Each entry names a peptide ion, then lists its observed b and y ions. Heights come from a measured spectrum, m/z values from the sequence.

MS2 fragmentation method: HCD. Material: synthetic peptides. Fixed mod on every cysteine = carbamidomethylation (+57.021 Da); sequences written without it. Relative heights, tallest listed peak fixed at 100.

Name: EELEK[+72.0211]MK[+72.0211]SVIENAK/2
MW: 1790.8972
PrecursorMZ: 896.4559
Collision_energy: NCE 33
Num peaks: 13
147.113 69 y1
218.150 32 y2
259.092 100 b2
332.193 19 y3
372.177 27 b3
461.235 25 y4
574.320 29 y5
673.388 14 y6
760.420 40 y7
960.536 34 y8
1091.577 47 y9
1291.693 25 y10
1420.735 27 y11

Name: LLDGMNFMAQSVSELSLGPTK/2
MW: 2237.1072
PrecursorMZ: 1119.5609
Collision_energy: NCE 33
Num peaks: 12
147.113 33 y1
227.175 29 b2
345.213 30 y3
402.235 100 y4
515.319 35 y5
602.351 95 y6
844.477 29 y8
931.509 51 y9
1117.610 42 y11
1245.668 36 y12
1316.706 41 y13
1447.746 27 y14

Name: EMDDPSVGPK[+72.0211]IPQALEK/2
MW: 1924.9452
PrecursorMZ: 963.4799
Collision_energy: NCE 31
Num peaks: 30
147.113 6 y1
261.090 5 b2
376.117 1 b3
389.239 9 y3
460.277 10 y4
491.144 5 b4
548.324 4 y9++
576.835 2 y10++
588.197 3 b5
588.335 1 y5
626.369 6 y11++
669.885 1 y12++
675.229 4 b6
685.388 100 y6
718.411 11 y13++
774.297 13 b7
775.925 1 y14++
798.472 5 y7
831.319 6 b8
928.372 1 b9
998.588 3 y8
1095.641 17 y9
1128.488 2 b10
1152.662 45 y10
1251.731 1 y11
1338.763 3 y12
1435.816 8 y13
1466.683 1 b13
1537.720 1 b14
1665.869 1 y15

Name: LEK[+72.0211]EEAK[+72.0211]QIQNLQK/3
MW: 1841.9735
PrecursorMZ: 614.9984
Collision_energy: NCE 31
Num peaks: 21
138.089 5 y2++
147.113 76 y1
275.171 35 y2
372.224 4 y6++
388.255 26 y3
436.253 12 y7++
443.250 75 b3
486.748 21 b7++
502.298 57 y4
536.311 9 y8++
572.293 47 b4
630.357 87 y5
636.351 1 y10++
701.335 31 b5
743.441 100 y6
772.372 85 b6
784.912 13 b12++
871.500 60 y7
972.488 18 b7
1071.616 2 y8
1100.547 2 b8

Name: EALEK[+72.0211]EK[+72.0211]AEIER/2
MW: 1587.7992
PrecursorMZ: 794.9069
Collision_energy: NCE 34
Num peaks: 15
175.119 83 y1
201.087 57 b2
304.162 22 y2
314.171 12 b3
417.246 25 y3
546.288 31 y4
617.325 66 y5
643.330 13 b5
694.867 10 y10++
730.386 10 y11++
817.441 71 y6
946.484 100 y7
1146.600 88 y8
1275.643 52 y9
1388.727 11 y10

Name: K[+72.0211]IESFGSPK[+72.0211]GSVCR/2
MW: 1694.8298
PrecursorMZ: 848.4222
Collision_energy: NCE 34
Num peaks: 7
175.119 37 y1
314.207 100 b2
443.250 60 b3
530.282 17 b4
578.271 10 y5
583.785 9 y10++
1019.494 50 y9

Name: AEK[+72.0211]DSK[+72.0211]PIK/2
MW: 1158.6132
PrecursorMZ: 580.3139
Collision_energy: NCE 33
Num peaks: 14
147.113 31 y1
201.087 31 b2
260.197 7 y2
357.250 94 y3
401.203 19 b3
480.274 24 y7++
516.230 4 b4
544.795 3 y8++
557.366 13 y4
644.398 49 y5
759.425 100 y6
803.378 3 b6
959.541 86 y7
1088.583 4 y8

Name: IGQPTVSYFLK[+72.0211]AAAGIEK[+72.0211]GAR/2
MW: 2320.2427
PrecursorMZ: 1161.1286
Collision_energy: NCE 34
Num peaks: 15
171.113 20 b2
175.119 62 y1
299.171 18 b3
303.178 17 y3
503.294 21 y4
632.336 18 y5
802.442 35 y7
873.479 43 y8
944.516 72 y9
1015.553 76 y10
1215.669 100 y11
1328.753 59 y12
1475.822 60 y13
1638.885 48 y14
1725.917 97 y15

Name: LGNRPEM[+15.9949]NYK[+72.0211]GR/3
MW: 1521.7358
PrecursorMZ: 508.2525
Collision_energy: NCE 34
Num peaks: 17
171.113 13 b2
175.119 28 y1
232.140 21 y2
334.180 5 b6++
407.697 5 b7++
432.257 54 y3
441.257 9 b4
541.750 5 y8++
595.320 22 y4
667.352 16 b6
676.822 20 y10++
705.333 100 y11++
709.363 24 y5
814.388 4 b7
856.398 4 y6
928.431 9 b8
1082.494 7 y8

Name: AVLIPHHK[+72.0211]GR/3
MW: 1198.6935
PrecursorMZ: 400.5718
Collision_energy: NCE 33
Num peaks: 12
171.113 21 b2
175.119 7 y1
232.140 6 y2
284.197 2 b3
285.161 18 y4++
353.691 66 y5++
402.217 56 y6++
432.257 21 y3
458.759 3 y7++
569.315 100 y4
706.374 24 y5
803.427 59 y6

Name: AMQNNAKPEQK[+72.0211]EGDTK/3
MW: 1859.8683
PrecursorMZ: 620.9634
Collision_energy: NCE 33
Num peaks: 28
147.113 9 y1
203.085 18 b2
248.160 59 y2
331.143 5 b3
363.187 2 y3
375.187 1 y6++
420.209 14 y4
445.186 1 b4
549.251 15 y5
552.264 22 y9++
559.229 3 b5
616.312 13 y10++
630.266 4 b6
651.830 7 y11++
656.819 1 b11++
708.852 10 y12++
749.368 14 y6
758.361 2 b7
765.873 27 y13++
829.903 15 y14++
877.426 7 y7
895.423 2 y15++
984.457 5 b9
1006.469 5 y8
1103.521 100 y9
1112.515 1 b10
1231.616 8 y10
1302.654 3 y11

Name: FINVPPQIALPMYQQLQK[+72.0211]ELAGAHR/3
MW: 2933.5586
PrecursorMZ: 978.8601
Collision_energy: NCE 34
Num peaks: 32
175.119 12 y1
256.140 1 y5++
261.160 47 b2
312.178 7 y2
375.203 100 b3
377.204 3 y7++
383.215 4 y3
440.236 17 y4
474.271 11 b4
477.262 1 y8++
511.274 15 y5
541.291 1 y9++
571.324 2 b5
597.833 1 y10++
624.358 15 y6
753.400 18 y7
807.423 1 y13++
921.470 9 y15++
953.516 19 y8
978.012 3 y16++
1013.531 3 y17++
1081.575 20 y9
1182.628 5 y20++
1194.659 13 y10
1231.155 45 y21++
1322.718 9 y11
1380.731 2 b24++
1450.776 8 y12
1613.839 6 y13
1744.880 2 y14
1841.933 48 y15
1955.017 6 y16

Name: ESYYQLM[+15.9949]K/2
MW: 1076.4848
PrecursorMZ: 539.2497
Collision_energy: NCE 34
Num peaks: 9
147.113 78 y1
217.082 29 b2
294.148 77 y2
349.681 13 y5++
407.232 84 y3
535.291 65 y4
698.354 100 y5
861.417 27 y6
948.450 10 y7